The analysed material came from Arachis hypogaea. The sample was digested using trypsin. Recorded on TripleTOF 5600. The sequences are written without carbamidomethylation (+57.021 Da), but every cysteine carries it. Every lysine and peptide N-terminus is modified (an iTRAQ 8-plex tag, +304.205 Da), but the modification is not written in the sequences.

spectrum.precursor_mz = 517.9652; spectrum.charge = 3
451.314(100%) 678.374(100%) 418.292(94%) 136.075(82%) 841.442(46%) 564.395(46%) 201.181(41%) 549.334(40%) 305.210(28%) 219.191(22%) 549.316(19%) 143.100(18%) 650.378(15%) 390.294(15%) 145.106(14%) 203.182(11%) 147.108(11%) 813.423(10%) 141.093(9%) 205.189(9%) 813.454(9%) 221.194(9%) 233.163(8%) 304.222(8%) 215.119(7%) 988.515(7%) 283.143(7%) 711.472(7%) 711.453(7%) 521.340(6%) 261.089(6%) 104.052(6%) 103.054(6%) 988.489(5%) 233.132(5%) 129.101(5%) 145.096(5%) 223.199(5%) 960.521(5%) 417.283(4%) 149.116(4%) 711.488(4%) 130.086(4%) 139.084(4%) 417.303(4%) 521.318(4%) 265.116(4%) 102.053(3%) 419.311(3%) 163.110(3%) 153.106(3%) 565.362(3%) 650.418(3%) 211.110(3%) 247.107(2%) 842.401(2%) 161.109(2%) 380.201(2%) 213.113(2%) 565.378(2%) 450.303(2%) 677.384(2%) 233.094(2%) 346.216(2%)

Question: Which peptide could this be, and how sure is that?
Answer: IMEYFIK
Match probability: 0.99

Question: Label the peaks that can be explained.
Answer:
* 451.314 = y1
* 564.395 = y2
* 711.472 = y3
* 418.292 = b1
* 549.334 = b2
* 678.374 = b3
* 841.442 = b4
* 988.515 = b5
* 390.294 = a1
* 521.340 = a2
* 650.378 = a3
* 960.521 = a5
* 233.094 = internal-ME-CO
* 261.089 = internal-ME
* 102.053 = imm E
* 104.052 = imm M
* 136.075 = imm Y
* 305.210 = intact tag

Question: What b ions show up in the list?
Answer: b1, b2, b3, b4 and b5.

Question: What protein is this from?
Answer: Luminal-binding protein (Ahy_B03g064609, A0A444ZZY1), residues 268 to 274 (not unique: other genes encoding it, 3).

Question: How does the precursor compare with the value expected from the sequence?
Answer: Calculated m/z: 517.9737; error: -16.4 ppm.

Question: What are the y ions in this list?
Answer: y1, y2 and y3.